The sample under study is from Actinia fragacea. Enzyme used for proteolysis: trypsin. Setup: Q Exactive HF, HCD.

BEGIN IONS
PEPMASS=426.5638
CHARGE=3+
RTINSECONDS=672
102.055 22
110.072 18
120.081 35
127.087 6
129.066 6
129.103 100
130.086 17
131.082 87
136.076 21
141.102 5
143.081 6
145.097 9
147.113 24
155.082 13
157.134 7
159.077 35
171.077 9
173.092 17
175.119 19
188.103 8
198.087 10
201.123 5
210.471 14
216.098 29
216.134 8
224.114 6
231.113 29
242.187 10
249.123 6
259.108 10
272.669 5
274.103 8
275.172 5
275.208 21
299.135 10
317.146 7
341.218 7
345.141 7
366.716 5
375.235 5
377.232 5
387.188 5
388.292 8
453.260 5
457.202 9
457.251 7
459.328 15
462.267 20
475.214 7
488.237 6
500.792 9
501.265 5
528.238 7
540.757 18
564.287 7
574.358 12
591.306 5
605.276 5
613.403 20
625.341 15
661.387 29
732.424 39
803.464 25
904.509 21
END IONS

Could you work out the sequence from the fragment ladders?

The precursor ion (m/z 426.5638, charge 3+) has a neutral mass of 1276.670 Da.

y ions read from the C-terminal end; the starting point is water plus a proton (19.018):
y1 147.113: +128.095 = K
y2 275.208: +128.095 = K
y3 388.292: +113.084 = L/I
y4 459.328: +71.036 = A
y5 574.358: +115.030 = D
y6 661.387: +87.029 = S
y7 732.424: +71.037 = A
y8 803.464: +71.040 = A
y9 904.509: +101.045 = T
Delta mass, final y ion to intact peptide (MH+): 373.17 = an open gap

b ions: N-terminus first, starting mass one proton (1.007):
b2 159.077: +158.070 = a gap, perhaps A + S, or G + T
b? 475.214: +316.137 = a gap, perhaps C(+57.02) + R

b 159.077 plus y 904.509 differs from the neutral mass plus two protons by 215.10 = a gap, perhaps N + T, or Q + S

Partial sequence: [158.070 Da][215.10 Da]TAASDALKK. L = Leu or Ile.

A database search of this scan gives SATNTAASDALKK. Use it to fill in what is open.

158.070: SA, 158.069 by calculation
215.10: TN, 215.091 by calculation
Calculated mass 1276.662 Da; observed 1276.670 Da.

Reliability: 99%
Peak assignments: 147.113 y(1), 275.208 y(2), 388.292 y(3), 459.328 y(4), 574.358 y(5), 661.387 y(6), 732.424 y(7), 366.716 y(7)++, 803.464 y(8), 904.509 y(9), 159.077 b(2), 475.214 b(5), 129.103 y(1)-H2O, 130.086 y(1)-NH3, 501.265 y(10)-NH3++, 457.202 b(5)-H2O, 528.238 b(6)-H2O, 131.082 a(2), 274.103 int. ASD, 299.135 int. TNT-H2O, 317.146 int. TNT, 345.141 int. AASD, 387.188 int. SDAL